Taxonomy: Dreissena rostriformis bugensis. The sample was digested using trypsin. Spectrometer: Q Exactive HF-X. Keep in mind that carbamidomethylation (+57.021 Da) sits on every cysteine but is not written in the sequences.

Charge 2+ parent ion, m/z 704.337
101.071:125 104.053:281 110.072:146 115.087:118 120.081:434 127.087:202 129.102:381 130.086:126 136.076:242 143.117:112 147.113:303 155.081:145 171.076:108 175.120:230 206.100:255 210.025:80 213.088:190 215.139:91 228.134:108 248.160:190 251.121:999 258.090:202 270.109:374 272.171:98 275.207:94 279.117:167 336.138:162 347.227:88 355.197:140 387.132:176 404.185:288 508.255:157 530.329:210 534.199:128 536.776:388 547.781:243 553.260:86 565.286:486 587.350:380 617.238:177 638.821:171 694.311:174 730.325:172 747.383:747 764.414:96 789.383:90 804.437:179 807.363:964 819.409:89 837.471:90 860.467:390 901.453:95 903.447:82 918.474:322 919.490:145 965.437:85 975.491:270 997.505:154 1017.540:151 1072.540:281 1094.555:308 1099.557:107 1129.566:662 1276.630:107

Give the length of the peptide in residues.
Length: 13 residues.

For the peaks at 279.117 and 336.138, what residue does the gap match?
That is a gap of 57.021, so it matches glycine (G) (residue mass 57.021).

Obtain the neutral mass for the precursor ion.
It comes to 1406.659 Da, via (m/z − 1.00728) × 2.

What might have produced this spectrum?
1. MFGPDICGPGTKK - 0.99

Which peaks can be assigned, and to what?
ion	m/z
y1	147.113
y2	275.207
y5	530.329
y6	587.350
y7	747.383
y8	860.467
y9	975.491
y10	1072.540
y10^2	536.776
y11	1129.566
y11^2	565.286
y12	1276.630
y12^2	638.821
b2	279.117
b3	336.138
y1-H2O	129.102
y1-NH3	130.086
a2	251.121
int GP-CO	127.087
int GP	155.081
int PD	213.088
int GPD	270.109
Imm-M	104.053
Imm-F	120.081

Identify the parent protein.
Calreticulin (DPMN_030533, A0A9D4RI67, Dreissena polymorpha), residues 132 to 144.

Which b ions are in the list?
b2 and b3.

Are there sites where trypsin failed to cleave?
The sequence shows 1: after K12.

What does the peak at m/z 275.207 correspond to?
At m/z 275.207: y2, corresponding to the last 2 residues (KK), charge 1+.